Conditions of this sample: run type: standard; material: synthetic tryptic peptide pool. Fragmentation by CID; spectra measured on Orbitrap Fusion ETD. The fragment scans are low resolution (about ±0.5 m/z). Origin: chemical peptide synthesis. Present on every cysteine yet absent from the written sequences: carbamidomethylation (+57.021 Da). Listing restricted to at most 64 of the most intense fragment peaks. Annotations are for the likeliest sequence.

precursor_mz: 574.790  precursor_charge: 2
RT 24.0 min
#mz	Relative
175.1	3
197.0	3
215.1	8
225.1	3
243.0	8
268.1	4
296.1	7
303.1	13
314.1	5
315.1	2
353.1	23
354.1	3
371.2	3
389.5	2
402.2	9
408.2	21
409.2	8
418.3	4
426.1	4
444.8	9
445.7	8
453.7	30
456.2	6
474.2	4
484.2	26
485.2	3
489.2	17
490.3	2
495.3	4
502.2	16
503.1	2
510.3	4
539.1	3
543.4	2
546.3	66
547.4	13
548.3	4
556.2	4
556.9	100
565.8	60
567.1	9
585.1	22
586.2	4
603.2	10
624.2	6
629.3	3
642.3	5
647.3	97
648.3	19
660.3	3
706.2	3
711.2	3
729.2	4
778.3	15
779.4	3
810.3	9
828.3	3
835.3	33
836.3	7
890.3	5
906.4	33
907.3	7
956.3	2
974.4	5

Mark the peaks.
175.1 y1 | 303.1 y2 | 402.2 y3 | 489.2 y4 | 546.3 y5 | 647.3 y6 | 778.3 y7 | 835.3 y8 | 418.3 y8^2 | 906.4 y9 | 453.7 y9^2 | 510.3 y10^2 | 243.0 b2 | 314.1 b3 | 371.2 b4 | 502.2 b5 | 603.2 b6 | 660.3 b7 | 974.4 b10 | 629.3 y6-18 | 444.8 y9-18^2 | 225.1 b2-18 | 296.1 b3-18 | 353.1 b4-18 | 484.2 b5-18 | 585.1 b6-18 | 642.3 b7-18 | 729.2 b8-18 | 828.3 b9-18 | 956.3 b10-18 | 215.1 a2 | 474.2 a5 | 565.8 precursor-18^2 | 485.2 b5-18 iso1 | 490.3 y4 iso1 | 503.1 b5 iso1 | 547.4 y5 iso1 | 586.2 b6-18 iso1 | 648.3 y6 iso1 | 779.4 y7 iso1 | 836.3 y8 iso1 | 907.3 y9 iso1

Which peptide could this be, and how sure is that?
ELAGMTGSVQR, probability 0.99

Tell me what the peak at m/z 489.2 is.
Peak at m/z 489.2, assigned y4: the last 4 residues (SVQR), charge 1+.

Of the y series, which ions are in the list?
y1, y2, y3, y4, y5, y6, y7, y8, y9 and y10.